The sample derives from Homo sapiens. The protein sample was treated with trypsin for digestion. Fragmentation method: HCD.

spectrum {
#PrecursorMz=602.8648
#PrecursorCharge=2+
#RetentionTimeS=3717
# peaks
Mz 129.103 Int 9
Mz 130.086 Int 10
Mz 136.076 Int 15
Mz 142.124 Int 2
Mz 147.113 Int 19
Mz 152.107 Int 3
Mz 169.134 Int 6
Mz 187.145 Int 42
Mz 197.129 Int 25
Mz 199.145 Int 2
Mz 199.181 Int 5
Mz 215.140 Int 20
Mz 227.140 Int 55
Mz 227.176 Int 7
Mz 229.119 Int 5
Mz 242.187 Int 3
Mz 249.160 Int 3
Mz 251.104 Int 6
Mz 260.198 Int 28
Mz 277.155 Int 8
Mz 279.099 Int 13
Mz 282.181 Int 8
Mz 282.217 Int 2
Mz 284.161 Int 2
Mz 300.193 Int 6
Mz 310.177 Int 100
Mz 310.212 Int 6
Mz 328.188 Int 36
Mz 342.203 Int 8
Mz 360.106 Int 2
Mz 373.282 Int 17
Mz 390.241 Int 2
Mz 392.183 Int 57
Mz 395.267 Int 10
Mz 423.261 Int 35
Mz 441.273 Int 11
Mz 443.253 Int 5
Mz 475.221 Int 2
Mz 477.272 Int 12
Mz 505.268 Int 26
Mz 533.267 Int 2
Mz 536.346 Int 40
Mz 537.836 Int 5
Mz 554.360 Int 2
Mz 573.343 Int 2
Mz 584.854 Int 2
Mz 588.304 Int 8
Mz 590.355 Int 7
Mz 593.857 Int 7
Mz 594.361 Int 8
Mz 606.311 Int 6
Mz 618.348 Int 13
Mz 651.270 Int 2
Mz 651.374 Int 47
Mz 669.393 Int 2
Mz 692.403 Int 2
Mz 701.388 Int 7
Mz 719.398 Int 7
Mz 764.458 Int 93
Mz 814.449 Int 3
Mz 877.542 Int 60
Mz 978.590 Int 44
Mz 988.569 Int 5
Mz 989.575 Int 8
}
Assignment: (+42.01)-ALTLLDYLIK [0.50]; else (+42.01)-ALTLLDYLLK [0.50]
Measured neutral mass: 1203.715 Da
Peak annotations (best match): 147.113 y1 | 260.198 y2 | 373.282 y3 | 536.346 y4 | 651.374 y5 | 764.458 y6 | 877.542 y7 | 978.590 y8 | 227.140 b2 | 328.188 b3 | 441.273 b4 | 554.360 b5 | 129.103 y1-H2O | 130.086 y1-NH3 | 242.187 y2-H2O | 310.177 b3-H2O | 423.261 b4-H2O | 199.145 a2 | 300.193 a3 | 593.857 prec-H2O++ | 187.145 int. LT-CO | 197.129 int. LT-H2O | 199.181 int. LL-CO | 215.140 int. LT | 227.176 int. LL | 229.119 int. LD | 249.160 int. YL-CO | 251.104 int. DY-CO | 277.155 int. YL | 279.099 int. DY | 342.203 int. LLD | 390.241 int. YLI | 392.183 int. LDY | 443.253 int. TLLD | 505.268 int. LLDY | 136.076 imm. Y | 594.361 prec-H2O++ 13C